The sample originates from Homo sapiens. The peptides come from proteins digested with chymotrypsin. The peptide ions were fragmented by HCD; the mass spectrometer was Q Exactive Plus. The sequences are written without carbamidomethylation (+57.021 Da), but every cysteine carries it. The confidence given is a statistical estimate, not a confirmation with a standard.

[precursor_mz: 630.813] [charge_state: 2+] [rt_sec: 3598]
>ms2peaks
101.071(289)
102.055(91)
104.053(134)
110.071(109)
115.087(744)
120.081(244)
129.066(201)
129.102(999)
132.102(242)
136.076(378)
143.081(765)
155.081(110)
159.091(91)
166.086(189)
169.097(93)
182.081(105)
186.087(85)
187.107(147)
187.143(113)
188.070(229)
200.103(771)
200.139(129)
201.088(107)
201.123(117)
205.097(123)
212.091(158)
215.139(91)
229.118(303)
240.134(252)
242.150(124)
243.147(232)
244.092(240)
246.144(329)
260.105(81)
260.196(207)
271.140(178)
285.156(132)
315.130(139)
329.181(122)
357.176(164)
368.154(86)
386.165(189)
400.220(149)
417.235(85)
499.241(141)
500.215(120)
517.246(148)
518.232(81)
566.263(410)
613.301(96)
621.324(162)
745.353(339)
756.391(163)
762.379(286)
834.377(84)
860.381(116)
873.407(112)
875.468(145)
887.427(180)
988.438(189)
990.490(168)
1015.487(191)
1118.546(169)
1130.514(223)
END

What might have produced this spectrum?
- AAGADIKEMQNL	0.99

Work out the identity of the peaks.
y1+ = 132.102, y2+ = 246.144, y6+ = 762.379, y7+ = 875.468, y8+ = 990.490, y10+ = 1118.546, b2+ = 143.081, b3+ = 200.103, b4+ = 271.140, b5+ = 386.165, b8+ = 756.391, b9+ = 887.427, b10+ = 1015.487, y2-NH3+ = 229.118, y3-NH3+ = 357.176, y6-NH3+ = 745.353, b5-H2O+ = 368.154, a2+ = 115.087, a4+ = 243.147, internal-AG = 129.066, internal-GAD = 244.092, internal-MQ = 260.105, internal-AGAD = 315.130, internal-KEMQ = 517.246, Imm-Q = 101.071, Imm-E = 102.055, Imm-M = 104.053

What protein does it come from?
Enoyl-CoA hydratase, mitochondrial (ECHS1, P30084), residues 95 to 106.

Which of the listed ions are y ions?
y1, y2, y6, y7, y8 and y10.